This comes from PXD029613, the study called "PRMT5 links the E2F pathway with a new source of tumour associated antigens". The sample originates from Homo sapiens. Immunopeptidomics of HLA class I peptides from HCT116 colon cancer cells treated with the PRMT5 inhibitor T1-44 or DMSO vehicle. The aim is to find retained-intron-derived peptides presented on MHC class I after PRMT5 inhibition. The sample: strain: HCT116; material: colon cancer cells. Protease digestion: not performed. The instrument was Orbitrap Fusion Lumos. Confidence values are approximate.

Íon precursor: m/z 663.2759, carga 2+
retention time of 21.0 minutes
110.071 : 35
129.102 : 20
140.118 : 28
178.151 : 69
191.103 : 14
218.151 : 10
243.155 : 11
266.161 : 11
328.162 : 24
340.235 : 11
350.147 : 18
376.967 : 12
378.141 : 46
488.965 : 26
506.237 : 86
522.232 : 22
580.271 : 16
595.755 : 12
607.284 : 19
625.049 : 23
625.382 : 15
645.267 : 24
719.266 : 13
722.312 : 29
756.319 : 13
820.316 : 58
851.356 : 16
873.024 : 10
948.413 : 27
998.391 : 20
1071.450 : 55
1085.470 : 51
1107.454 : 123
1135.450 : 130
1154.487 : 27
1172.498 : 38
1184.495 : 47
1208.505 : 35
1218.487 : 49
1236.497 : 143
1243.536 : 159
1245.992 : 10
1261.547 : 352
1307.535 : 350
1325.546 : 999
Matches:
  [Gln->pyro-Glu]-QEHKTDEM[Oxidation]HTA (99%)
Modified residues: cyclisation to pyroglutamate on the N-terminus and oxidation on M8
Calculated monoisotopic mass: 1324.5354 Da
Error: +1.4 ppm
Cleavages seen: 9 of 10
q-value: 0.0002
Neutral mass: 1324.537 Da
What each peak is: precursor (1325.546); b10 (1236.497); b9 (1135.450); a9 (1107.454); b4 (506.237); y7 (820.316); b9-CH4SO (1071.450); y9 (1085.470); b10-H2O (1218.487); b3 (378.141); b10-CH4SO (1172.498); imm H (110.071); a10 (1208.505); b6 (722.312); y8 (948.413); y3 (328.162); b8 (998.391); b5 (607.284); a3 (350.147); b7 (851.356); y2 (191.103); y7-CH4SO (756.319); y6 (719.266)